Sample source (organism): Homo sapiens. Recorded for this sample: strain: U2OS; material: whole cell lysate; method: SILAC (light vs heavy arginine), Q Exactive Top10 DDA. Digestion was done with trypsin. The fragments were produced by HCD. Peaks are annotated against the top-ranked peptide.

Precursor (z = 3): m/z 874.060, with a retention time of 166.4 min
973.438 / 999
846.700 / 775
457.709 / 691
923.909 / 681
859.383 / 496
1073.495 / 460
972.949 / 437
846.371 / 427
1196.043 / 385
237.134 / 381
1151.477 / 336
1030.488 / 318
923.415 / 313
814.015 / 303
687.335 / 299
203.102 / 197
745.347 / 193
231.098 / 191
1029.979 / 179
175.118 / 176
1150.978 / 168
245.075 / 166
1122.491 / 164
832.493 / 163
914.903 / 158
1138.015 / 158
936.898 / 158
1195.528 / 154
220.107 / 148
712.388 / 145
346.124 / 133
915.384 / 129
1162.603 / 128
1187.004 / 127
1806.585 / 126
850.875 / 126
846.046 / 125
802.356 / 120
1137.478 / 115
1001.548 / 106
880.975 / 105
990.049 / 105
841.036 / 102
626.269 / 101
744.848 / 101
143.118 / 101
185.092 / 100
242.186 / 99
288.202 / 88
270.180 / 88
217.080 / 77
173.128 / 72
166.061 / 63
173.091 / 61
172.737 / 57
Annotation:
175.118  y1
203.102  a2
217.080  int(ES)
231.098  b2
245.075  int(ED)
288.202  y2
346.124  b3
687.335  y11++
744.848  y12++
802.356  y13++
850.875  y14-NH3++
859.383  y14++
914.903  y15-H2O++
915.384  y15-NH3++
923.909  y15++
973.438  y16++
1029.979  y17++
1030.488  y17++ 13C
1073.495  y18++
1138.015  y19++
1195.528  y20++
Candidate: TEDESLVENN(deam)DNIDEEAREELR - 80% or TEDESLVEN(deam)NDNIDEEAREELR - 5%
These differ only in where the modification sits.
Source protein: Nuclear autoantigenic sperm protein (NASP, P49321) | Protein's organism: Homo sapiens | Precursor neutral mass: 2619.158 Da